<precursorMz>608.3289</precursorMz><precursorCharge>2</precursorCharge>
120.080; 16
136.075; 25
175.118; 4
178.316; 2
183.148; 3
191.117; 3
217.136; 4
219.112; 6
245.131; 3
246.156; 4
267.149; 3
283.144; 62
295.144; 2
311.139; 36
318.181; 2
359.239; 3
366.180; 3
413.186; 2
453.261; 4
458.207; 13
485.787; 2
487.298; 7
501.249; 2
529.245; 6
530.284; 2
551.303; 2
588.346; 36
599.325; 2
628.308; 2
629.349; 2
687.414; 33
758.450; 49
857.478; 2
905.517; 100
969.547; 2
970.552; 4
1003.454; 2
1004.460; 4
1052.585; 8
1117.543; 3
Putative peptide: YFFAVTQLAR, 99%
PTMs: none
Formula: C59H86N14O14
Monoisotopic mass: 1214.6448 Da
Share of listed intensity explained: 92%
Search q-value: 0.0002
Residues the ladder does not order: none
Interpreted peaks:
120.080; 16 (imm(F))
136.075; 25 (imm(Y))
175.118; 4 (y1)
178.316; 2 (?)
183.148; 3 (?)
191.117; 3 (int. FA-CO)
217.136; 4 (?)
219.112; 6 (int. FA)
245.131; 3 (?)
246.156; 4 (y2)
267.149; 3 (int. FF-CO)
283.144; 62 (a2)
295.144; 2 (int. FF)
311.139; 36 (b2)
318.181; 2 (int. FAV)
359.239; 3 (y3)
366.180; 3 (int. FFA)
413.186; 2 (?)
453.261; 4 (y8²⁺)
458.207; 13 (b3)
485.787; 2 (?)
487.298; 7 (y4)
501.249; 2 (a4)
529.245; 6 (b4)
530.284; 2 (?)
551.303; 2 (?)
588.346; 36 (y5)
599.325; 2 (parent-H2O²⁺)
628.308; 2 (b5)
629.349; 2 (?)
687.414; 33 (y6)
758.450; 49 (y7)
857.478; 2 (?)
905.517; 100 (y8)
969.547; 2 (?)
970.552; 4 (?)
1003.454; 2 (?)
1004.460; 4 (?)
1052.585; 8 (y9)
1117.543; 3 (?)

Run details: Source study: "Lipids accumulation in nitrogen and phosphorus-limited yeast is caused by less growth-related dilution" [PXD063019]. The study covers Yarrowia lipolytica and Rhodotorula toruloides. The sample: strain: IFO0880; material: cells; method: label-free data-dependent acquisition, Orbitrap Fusion Lumos. Protease for the digest: trypsin. Spectra were acquired by HCD fragmentation.